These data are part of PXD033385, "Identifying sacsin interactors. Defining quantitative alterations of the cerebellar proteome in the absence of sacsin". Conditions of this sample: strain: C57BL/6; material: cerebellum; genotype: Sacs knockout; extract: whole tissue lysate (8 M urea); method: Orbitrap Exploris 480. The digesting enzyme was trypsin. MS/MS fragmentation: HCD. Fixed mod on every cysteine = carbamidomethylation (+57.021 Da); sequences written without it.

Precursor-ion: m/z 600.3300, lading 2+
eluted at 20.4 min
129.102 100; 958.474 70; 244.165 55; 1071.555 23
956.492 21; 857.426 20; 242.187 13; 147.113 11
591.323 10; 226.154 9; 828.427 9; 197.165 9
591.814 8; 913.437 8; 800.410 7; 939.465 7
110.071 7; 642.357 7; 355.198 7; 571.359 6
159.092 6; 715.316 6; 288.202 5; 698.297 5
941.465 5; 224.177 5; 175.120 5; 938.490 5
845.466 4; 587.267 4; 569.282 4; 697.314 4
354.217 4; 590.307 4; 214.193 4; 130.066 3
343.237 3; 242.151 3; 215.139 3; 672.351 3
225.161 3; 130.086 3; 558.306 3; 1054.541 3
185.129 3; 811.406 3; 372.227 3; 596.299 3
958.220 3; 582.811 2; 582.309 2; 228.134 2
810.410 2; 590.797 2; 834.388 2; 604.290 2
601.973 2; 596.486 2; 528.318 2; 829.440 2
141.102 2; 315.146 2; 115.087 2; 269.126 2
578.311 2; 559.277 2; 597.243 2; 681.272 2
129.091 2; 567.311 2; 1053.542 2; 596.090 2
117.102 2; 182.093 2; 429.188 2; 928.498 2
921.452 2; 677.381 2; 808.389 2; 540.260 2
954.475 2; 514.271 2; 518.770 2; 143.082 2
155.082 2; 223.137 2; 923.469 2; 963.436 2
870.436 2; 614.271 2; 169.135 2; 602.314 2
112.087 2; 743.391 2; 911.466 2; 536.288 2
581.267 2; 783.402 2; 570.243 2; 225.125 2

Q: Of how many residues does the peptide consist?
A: A total of 11 residues.

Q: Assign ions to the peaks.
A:
  147.11 y1
  244.17 y2
  372.23 y3
  558.31 y4
  672.35 y5
  743.39 y6
  800.41 y7
  857.43 y8
  958.47 y9
  1071.56 y10
  536.29 y10^2+
  242.19 b2
  343.24 b3
  528.32 b6
  642.36 b7
  828.43 b8
  956.49 b9
  1053.54 b10
  129.10 y1-H2O
  130.09 y1-NH3
  226.15 y2-H2O
  354.22 y3-H2O
  355.20 y3-NH3
  941.47 y9-NH3
  1054.54 y10-NH3
  224.18 b2-H2O
  225.16 b2-NH3
  810.41 b8-H2O
  811.41 b8-NH3
  938.49 b9-H2O
  939.47 b9-NH3
  518.77 b10-NH3^2+
  214.19 a2
  928.50 a9
  591.32 precursor-H2O^2+
  591.81 precursor-NH3^2+
  215.14 int LT
  315.15 int WQ
  429.19 int NWQ
  159.09 immonium W

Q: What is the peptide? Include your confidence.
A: KLTGGANWQPK 0.99

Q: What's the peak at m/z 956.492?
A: That's b9 at m/z 956.492, in other words the first 9 residues (KLTGGANWQ), charge 1+.

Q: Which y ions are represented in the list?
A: y1, y2, y3, y4, y5, y6, y7, y8, y9 and y10.

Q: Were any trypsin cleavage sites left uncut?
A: 1 left uncut: after K1.